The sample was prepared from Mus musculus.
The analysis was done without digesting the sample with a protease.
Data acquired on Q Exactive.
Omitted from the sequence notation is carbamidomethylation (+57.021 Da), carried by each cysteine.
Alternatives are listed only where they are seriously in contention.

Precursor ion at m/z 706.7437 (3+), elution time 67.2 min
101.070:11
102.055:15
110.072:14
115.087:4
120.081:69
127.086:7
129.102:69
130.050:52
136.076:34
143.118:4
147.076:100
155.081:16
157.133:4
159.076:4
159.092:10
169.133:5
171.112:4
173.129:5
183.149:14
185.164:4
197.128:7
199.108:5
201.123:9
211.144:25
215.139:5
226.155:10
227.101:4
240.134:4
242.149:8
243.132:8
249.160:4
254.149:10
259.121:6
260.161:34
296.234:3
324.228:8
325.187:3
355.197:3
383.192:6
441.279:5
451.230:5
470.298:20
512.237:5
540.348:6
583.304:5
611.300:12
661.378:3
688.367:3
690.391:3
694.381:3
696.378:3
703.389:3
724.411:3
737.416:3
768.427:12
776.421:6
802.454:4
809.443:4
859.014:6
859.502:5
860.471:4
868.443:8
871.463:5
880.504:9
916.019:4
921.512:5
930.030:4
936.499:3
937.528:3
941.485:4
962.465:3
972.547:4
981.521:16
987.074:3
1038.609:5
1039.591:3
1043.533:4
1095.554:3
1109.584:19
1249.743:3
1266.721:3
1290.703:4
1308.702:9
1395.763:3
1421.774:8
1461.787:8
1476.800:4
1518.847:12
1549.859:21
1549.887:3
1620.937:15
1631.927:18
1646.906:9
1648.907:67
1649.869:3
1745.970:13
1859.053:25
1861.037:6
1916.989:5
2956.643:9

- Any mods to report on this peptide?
  The answer is no.

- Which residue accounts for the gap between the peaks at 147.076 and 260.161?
  The gap amounts to 113.085; the matching residue is leucine or isoleucine (L/I) at residue mass 113.084.

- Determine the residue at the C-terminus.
  Glutamine, written Q.

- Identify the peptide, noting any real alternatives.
  - GPVEEVKELQKAIGAVPLIQ 0.99

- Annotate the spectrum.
  imm(Q) = 101.070; imm(E) = 102.055; a2 = 127.086; y1-17 = 130.050; int(IG-28) = 143.118; y1 = 147.076; b2 = 155.081; int(PV-28) = 169.133; int(IG) = 171.112; int(PL-28) = 183.149; int(PV) = 197.128; int(PL) = 211.144; a3 = 226.155; y2-18 = 242.149; y2-17 = 243.132; b3 = 254.149; y2 = 260.161; int(PLI) = 324.228; int(GAVP) = 325.187; a4 = 355.197; b4 = 383.192; int(LQKA) = 441.279; y4 = 470.298; b5 = 512.237; a6 = 583.304; b6 = 611.300; y16-18^2+ = 859.502; b8 = 868.443; b18-17^2+ = 921.512; b18^2+ = 930.030; b9 = 981.521; b10 = 1109.584; b12-18 = 1290.703; b12 = 1308.702; b13 = 1421.774; b14-17 = 1461.787; b15 = 1549.859; a16 = 1620.937; b16-17 = 1631.927; b16 = 1648.907; b17 = 1745.970; b18 = 1859.053